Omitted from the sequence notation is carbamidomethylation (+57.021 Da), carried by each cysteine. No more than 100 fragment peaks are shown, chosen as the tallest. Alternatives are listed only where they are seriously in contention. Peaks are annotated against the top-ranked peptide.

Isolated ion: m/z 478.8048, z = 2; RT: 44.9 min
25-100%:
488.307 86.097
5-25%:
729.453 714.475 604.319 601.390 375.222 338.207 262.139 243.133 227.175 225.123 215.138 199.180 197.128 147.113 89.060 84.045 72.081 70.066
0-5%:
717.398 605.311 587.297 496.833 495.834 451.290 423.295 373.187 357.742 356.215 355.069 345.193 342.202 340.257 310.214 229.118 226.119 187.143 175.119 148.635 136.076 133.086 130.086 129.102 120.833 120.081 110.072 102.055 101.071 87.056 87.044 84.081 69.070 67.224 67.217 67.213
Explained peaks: y1 147.113, y2 262.139, y3 375.222, y4 488.307, y5 601.390, y6 714.475, y6++ 357.742, b2 243.133, b3 356.215, y1-H2O 129.102, y1-NH3 130.086, b2-H2O 225.123, b3-H2O 338.207, b4-H2O 451.290, a1 102.055, a2 215.138, internal LL-CO 199.180, internal LL 227.175, internal LD 229.118, internal LLL 340.257, internal LLD 342.202, imm. E-H2O 84.045, imm. K-NH3 84.081, imm. L/I 86.097
Suggested sequence: ELLLLLDK - very high
Calculated monoisotopic mass: 955.5954 Da
Share of listed intensity explained: 77%
From protein: Karst (NEZAVI_LOCUS11437, A0A9P0MU59)
Position in protein: 388-395
Precursor neutral mass: 955.595 Da

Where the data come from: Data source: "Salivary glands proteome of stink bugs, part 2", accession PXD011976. Source organism: Nezara viridula. Recorded for this sample: material: salivary glands; sex and stage: mature female; extract: soluble protein extract, trypsin digest. Proteins were subjected to digestion with trypsin. Data were collected on Q Exactive Plus.